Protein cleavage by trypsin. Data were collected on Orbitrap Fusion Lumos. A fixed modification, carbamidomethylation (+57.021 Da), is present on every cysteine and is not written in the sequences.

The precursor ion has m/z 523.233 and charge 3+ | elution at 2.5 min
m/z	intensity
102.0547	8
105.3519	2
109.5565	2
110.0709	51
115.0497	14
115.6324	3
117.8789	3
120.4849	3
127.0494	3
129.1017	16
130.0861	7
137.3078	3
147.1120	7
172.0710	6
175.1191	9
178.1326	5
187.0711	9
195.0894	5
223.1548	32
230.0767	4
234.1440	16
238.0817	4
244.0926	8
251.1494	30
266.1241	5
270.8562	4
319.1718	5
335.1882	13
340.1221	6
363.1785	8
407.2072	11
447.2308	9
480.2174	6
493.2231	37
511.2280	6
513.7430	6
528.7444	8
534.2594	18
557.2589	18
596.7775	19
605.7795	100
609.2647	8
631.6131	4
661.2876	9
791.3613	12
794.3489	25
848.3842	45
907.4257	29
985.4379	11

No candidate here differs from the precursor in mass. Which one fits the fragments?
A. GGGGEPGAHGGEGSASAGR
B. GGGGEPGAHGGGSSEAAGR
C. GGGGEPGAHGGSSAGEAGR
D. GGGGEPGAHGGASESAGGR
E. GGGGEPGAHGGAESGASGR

GGGGEPGAHGGAESGASGR (E). Per candidate, the matched b and y ions number 10 for A, 10 for B, 10 for C, 11 for D and 13 for E.

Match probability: 99%
Annotation:
- 605.78: y14++
- 110.07: imm H
- 848.38: y10
- 493.22: y11++
- 596.78: y14-H2O++
- 534.26: y6
- 557.26: y13++
- 115.05: b2
- 791.36: y9
- 985.44: y11
- 661.29: y15-H2O++
- 175.12: y1
- 447.23: y5
- 187.07: GE internal
- 363.18: PGAH internal
- 244.09: GGE internal
- 102.05: imm E
- 528.74: y12++
- 172.07: b3
- 340.12: b5-H2O
- 266.12: GAH internal
- 319.17: y3